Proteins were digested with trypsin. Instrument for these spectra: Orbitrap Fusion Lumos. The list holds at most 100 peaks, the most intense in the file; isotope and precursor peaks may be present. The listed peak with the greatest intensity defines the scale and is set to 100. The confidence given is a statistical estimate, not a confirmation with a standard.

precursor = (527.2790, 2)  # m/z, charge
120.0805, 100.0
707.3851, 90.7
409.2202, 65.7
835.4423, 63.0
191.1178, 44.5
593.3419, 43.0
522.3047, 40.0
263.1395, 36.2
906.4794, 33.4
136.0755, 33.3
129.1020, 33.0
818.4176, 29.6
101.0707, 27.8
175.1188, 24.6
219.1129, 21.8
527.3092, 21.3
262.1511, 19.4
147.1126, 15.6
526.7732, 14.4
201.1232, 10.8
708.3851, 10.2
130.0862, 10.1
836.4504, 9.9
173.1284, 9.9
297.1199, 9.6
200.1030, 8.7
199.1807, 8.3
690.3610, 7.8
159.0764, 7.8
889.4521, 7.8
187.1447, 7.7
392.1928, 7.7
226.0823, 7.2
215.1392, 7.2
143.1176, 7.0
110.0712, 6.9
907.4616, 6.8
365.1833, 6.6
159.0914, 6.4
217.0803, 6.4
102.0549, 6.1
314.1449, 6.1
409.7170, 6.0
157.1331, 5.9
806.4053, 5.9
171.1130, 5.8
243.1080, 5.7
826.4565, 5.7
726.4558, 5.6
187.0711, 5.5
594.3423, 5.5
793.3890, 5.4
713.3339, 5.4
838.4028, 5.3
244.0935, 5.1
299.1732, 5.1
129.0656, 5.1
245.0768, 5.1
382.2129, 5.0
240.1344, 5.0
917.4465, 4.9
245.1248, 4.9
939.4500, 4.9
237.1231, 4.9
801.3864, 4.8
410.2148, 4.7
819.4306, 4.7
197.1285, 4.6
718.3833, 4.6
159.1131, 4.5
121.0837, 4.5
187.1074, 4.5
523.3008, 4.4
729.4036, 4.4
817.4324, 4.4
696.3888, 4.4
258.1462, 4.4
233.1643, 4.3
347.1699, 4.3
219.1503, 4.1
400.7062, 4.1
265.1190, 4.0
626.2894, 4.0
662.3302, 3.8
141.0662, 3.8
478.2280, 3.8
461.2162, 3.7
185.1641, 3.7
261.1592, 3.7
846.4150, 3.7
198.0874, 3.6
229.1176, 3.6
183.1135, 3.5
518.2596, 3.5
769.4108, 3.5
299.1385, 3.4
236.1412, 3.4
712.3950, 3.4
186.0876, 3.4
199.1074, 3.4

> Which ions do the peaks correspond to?
101.0707 -> Q immonium, 120.0805 -> F immonium, 121.0837 -> F immonium M+1, 175.1188 -> y1, 186.0876 -> NA internal, 191.1178 -> a2, 200.1030 -> AQ internal, 219.1129 -> b2, 233.1643 -> LF-CO internal, 243.1080 -> QN internal, 245.1248 -> y2-NH3, 261.1592 -> LF internal, 262.1511 -> y2, 299.1732 -> NAL internal, 314.1449 -> AQN internal, 347.1699 -> b3, 392.1928 -> y3-NH3, 409.2202 -> y3, 461.2162 -> b4, 522.3047 -> y4, 593.3419 -> y5, 594.3423 -> y5 M+1, 690.3610 -> y6-NH3, 707.3851 -> y6, 708.3851 -> y6 M+1, 817.4324 -> y7-H2O, 818.4176 -> y7-NH3, 835.4423 -> y7, 836.4504 -> y7 M+1, 889.4521 -> y8-NH3, 906.4794 -> y8

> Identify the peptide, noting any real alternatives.
FAQNALFSR
Probability correct: 99%

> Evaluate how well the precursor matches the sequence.
With a calculated m/z of 527.2774, the error comes to +3.0 ppm.

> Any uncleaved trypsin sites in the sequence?
There are none.

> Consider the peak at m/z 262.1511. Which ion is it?
m/z 262.1511 = y2; the last 2 residues (SR), charge 1+.